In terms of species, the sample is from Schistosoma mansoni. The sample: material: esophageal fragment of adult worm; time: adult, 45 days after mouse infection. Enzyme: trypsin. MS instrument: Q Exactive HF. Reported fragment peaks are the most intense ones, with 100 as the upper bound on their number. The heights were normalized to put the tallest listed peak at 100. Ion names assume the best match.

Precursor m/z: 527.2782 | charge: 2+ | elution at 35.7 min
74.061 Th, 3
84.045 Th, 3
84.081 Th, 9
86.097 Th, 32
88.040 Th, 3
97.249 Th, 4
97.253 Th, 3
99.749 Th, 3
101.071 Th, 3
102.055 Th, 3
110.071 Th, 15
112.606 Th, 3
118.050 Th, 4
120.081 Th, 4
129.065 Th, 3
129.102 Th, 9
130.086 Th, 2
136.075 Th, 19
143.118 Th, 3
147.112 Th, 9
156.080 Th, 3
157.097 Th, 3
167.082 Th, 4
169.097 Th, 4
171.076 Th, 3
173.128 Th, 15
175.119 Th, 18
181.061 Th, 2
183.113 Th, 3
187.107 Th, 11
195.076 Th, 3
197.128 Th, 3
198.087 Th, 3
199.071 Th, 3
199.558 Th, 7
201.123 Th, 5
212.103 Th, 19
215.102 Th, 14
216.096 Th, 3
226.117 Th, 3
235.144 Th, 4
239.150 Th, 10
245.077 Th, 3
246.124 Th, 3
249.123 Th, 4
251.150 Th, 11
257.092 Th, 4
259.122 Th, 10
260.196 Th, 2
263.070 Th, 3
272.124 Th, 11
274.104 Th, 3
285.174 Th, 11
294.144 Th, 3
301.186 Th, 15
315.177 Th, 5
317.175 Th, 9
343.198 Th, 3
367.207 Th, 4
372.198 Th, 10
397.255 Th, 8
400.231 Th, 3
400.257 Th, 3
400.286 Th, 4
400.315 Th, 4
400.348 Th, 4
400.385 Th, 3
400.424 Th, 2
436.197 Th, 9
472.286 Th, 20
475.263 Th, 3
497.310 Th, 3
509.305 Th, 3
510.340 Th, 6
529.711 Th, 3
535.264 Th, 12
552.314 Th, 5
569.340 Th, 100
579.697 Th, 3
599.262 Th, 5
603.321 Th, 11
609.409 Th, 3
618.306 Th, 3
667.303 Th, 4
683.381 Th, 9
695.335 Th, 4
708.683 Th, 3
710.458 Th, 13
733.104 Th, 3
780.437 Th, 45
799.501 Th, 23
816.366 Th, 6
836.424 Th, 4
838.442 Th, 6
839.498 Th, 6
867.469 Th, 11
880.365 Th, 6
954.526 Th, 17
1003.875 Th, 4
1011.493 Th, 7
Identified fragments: 175.119 y1 +R | 472.286 y4 +PVT | 569.340 y5 +P | 285.174 y5++ | 683.381 y6 +N | 780.437 y7 +P | 867.469 y8 +S | 552.314 y5-NH3 | 246.124 a2 | 74.061 imm T
Possible peptides:
1. WSPNPPVTR, 99%
Mods: none
Formula: C48H72N14O13
Precursor mass error: +1.4 ppm
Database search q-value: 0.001
Precursor neutral mass: 1052.542 Da
Residues whose order the peaks leave open: P6-T8
Probably co-isolated: VDETVIHLK (2+), giving 147.112 y1 | 215.102 b2 | 260.196 y2 | 397.255 y3 | 510.340 y4 | 609.409 y5 | 710.458 y6 | 839.498 y7 | 954.526 y8